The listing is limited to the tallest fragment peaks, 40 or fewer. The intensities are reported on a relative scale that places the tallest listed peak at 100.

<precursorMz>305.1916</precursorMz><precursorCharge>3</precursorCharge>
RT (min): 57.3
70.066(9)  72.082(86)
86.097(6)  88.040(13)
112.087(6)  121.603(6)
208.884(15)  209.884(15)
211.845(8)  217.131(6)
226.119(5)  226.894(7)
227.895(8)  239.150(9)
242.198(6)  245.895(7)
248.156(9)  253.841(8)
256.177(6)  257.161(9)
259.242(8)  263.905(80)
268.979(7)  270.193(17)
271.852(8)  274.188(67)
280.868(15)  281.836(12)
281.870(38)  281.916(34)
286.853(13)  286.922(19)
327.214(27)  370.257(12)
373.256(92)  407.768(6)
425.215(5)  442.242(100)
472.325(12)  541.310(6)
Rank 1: RLGDVVRV
Probability correct: 99%
Could also be: -
Mass error: +2.7 ppm | Matched intensity: 56% | Bond coverage: 5 of 7 | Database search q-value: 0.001 | Taxon: Homo sapiens | Order not fixed by the main ion series: R1-L2, R7-V8
Ion assignments: 72.082: imm V; 86.097: imm L/I; 88.040: imm D; 112.087: imm R-NH3; 242.198: a2; 256.177: y2-H2O; 257.161: y2-NH3; 270.193: b2; 274.188: y2; 327.214: b3; 373.256: y3; 425.215: b4-NH3; 442.242: b4; 472.325: y4; 541.310: b5

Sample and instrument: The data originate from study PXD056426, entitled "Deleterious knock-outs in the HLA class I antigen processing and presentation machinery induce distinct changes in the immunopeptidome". The sample is from Homo sapiens. Recorded for this sample: strain: HAP1; material: cultured cells; extract: HLA class I immunopeptides (W6/32 immunoprecipitation). A protease was not used on the sample before the peptides were measured. Spectra were recorded on Q Exactive HF using HCD fragmentation.